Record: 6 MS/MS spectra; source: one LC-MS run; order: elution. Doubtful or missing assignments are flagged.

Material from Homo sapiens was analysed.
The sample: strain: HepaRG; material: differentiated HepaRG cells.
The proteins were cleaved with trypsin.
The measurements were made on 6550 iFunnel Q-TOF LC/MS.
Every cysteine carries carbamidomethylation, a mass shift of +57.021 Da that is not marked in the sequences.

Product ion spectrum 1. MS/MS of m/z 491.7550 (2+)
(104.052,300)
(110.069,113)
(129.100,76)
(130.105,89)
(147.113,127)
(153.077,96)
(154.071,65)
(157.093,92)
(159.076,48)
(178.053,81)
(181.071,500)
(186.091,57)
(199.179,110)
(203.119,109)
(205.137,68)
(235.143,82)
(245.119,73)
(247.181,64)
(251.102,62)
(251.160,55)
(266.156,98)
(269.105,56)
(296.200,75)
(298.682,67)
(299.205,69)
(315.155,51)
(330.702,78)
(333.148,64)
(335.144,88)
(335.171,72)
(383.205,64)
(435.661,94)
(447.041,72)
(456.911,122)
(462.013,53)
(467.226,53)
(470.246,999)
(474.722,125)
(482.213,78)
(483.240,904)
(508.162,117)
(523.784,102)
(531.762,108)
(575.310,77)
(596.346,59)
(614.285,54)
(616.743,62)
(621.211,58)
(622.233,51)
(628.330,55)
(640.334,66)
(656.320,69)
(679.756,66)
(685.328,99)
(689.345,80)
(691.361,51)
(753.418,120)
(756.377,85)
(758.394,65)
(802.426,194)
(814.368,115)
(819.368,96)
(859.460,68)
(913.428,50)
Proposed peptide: (carb)-HLNDDVVK
Posterior probability: 90%
Matched intensity: 31%
Backbone bonds with an ion: 4 of 7
Taxon: Homo sapiens
Assigned peaks:
110.069  imm. H
129.100  y1-H2O
147.113  y1
153.077  a1
181.071  b1
266.156  a2
483.240  prec-NH3^2
575.310  y5
689.345  y6
802.426  y7
819.368  b7-NH3

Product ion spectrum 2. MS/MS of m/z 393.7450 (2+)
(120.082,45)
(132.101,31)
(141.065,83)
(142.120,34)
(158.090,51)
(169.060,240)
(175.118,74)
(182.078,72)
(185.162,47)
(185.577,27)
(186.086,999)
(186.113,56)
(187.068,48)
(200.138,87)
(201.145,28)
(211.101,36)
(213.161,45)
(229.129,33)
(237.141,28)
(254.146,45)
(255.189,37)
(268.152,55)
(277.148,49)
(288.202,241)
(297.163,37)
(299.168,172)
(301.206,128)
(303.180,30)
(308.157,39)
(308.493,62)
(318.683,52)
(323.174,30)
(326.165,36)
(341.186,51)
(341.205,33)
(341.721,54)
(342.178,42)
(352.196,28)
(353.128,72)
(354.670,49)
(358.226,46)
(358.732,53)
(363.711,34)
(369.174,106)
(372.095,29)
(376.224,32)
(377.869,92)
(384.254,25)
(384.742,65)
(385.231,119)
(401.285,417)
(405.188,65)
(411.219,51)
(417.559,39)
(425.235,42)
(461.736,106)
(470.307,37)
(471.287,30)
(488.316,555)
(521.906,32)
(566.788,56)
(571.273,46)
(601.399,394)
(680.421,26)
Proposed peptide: ANLSLLR
Posterior probability: 90%
Matched intensity: 63%
Backbone bonds with an ion: 6 of 6
Assigned peaks:
158.090  a2
169.060  b2-NH3
175.118  y1
186.086  b2
288.202  y2
299.168  b3
301.206  y5^2
358.226  y6^2
369.174  b4-NH3
384.254  y3-NH3
384.742  prec-H2O^2
385.231  prec-NH3^2
401.285  y3
470.307  y4-H2O
471.287  y4-NH3
488.316  y4
601.399  y5

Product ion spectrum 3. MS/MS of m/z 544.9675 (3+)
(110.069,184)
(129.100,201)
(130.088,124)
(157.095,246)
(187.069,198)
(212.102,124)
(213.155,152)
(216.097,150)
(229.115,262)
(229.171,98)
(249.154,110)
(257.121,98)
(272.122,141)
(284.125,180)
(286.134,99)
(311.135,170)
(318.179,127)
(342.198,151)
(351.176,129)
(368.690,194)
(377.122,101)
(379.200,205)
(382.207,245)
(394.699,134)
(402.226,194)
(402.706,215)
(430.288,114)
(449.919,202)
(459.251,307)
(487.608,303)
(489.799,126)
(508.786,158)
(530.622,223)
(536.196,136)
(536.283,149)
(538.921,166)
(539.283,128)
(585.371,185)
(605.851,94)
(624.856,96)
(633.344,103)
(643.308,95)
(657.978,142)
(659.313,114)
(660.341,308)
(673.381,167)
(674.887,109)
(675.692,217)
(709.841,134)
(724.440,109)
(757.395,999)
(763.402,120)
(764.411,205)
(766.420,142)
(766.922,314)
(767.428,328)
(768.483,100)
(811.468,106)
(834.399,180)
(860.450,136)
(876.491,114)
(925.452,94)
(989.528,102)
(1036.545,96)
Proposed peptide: (carb)-ELHINLIPNKQDR
Posterior probability: 25%
Assigned peaks:
110.069  imm. H
212.102  b3^2
379.200  y6^2
382.207  b6^2
449.919  y11^3
536.283  b4
539.283  prec-NH3^3
605.851  y10^2
643.308  y5-NH3
660.341  y5
757.395  y6
763.402  b6
876.491  b7

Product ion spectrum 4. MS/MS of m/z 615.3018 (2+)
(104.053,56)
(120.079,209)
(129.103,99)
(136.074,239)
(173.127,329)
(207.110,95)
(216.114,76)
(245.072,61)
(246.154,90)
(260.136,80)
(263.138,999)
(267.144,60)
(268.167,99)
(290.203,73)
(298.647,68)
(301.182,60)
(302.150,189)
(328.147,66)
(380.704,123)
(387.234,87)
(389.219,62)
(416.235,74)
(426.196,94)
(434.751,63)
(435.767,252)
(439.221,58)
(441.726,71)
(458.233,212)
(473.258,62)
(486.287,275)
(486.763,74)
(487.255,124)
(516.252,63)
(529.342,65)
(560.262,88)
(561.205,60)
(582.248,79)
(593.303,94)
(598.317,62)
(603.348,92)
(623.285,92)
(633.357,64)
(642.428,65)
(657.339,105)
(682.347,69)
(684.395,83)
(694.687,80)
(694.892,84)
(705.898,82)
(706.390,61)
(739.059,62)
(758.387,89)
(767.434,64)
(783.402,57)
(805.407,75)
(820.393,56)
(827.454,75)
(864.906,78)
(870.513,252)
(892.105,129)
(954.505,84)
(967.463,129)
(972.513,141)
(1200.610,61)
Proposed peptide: WTQLGAFYPF
Posterior probability: 40%
Assigned peaks:
120.079  imm. F
136.074  imm. Y
260.136  a2
263.138  y2
389.219  int. LGAF
426.196  y3
657.339  b6
967.463  b8

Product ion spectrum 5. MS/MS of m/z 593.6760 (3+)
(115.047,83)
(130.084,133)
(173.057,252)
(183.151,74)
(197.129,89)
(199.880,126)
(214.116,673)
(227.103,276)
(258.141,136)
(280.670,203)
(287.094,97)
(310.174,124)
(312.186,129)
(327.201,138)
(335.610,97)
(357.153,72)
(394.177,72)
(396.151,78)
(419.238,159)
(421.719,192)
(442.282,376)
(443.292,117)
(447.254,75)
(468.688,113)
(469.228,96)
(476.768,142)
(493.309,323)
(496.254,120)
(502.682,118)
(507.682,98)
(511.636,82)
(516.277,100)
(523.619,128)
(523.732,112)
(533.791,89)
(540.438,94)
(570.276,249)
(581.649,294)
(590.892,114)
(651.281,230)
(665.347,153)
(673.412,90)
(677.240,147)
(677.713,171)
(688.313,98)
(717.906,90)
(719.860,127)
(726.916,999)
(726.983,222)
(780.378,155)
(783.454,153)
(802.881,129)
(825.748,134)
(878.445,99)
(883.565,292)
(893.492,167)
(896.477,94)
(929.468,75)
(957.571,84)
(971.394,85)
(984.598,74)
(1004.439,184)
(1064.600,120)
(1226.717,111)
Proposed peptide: (carb)-GLLPEELTPLILATQK
Posterior probability: 85%
Matched intensity: 40%
Backbone bonds with an ion: 8 of 15
Taxon: Homo sapiens
Assigned peaks:
130.084  y1-NH3
214.116  b2
258.141  y2-NH3
280.670  y5^2
327.201  b3
442.282  y8^2
447.254  y4
469.228  int. LPEE
570.276  int. PEELT
673.412  y6
717.906  y13-H2O^2
726.916  y13^2
783.454  y14^2
878.445  b8-H2O
883.565  y8
896.477  b8
984.598  y9
1226.717  y11

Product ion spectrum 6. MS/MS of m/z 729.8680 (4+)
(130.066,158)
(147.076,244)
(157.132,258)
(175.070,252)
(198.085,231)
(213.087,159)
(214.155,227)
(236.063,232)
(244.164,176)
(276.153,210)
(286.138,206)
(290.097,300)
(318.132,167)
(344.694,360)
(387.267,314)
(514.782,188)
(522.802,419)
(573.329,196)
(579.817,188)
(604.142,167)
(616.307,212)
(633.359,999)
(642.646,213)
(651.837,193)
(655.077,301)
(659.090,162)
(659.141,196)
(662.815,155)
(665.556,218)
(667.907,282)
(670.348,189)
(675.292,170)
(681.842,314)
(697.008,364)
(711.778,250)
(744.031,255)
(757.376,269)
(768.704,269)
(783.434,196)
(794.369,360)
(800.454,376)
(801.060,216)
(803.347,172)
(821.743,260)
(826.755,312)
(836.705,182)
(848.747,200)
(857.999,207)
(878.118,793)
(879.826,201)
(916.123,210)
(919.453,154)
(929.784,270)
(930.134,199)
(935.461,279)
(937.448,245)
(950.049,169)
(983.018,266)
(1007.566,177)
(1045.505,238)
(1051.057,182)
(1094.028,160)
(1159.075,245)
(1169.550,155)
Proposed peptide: LGDPAEYAHLVQAIIENPFLNGEVIR plus a calcium ion in place of two protons (+37.947 Da), site not determined
Posterior probability: 40%
Assigned peaks:
286.138  b3
387.267  y3
522.802  y9^2
573.329  y5
579.817  y10^2
670.348  y6-NH3
783.434  y7-NH3
800.454  y7
821.743  y21^3
916.123  y24^3